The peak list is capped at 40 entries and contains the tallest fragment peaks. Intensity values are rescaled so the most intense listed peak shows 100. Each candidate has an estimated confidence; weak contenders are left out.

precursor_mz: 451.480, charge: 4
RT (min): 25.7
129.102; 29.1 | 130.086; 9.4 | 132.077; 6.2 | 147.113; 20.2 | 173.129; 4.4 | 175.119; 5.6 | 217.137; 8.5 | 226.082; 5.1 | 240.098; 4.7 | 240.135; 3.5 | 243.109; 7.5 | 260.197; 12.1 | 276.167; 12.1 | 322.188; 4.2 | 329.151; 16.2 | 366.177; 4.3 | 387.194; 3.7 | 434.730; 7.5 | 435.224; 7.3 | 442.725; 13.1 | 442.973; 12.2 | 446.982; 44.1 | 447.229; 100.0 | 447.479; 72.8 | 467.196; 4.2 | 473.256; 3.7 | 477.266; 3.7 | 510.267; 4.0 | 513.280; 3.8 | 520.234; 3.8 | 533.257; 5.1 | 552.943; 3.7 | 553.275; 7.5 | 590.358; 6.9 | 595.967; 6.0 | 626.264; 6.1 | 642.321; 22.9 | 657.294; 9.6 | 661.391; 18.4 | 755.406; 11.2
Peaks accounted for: y1+ +K at 147.11, y4+ +EQE at 533.26, y11+++ at 473.26, b13+++ at 552.94, y1-H2O+ at 129.10, y1-NH3+ at 130.09, y3-NH3+ at 387.19, b2-NH3+ at 240.10, precursor-H2O++++ at 446.98, precursor-NH3++++ at 447.23, precursor-NH3++++ M+1 at 447.48
Match: QQEKEKELEKEQEK (weak, 60%)
Neutral mass: 1801.891 Da

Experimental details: The sample was prepared from Homo sapiens. Experimental condition: material: glioblastoma cell line cells. Fragmented using HCD.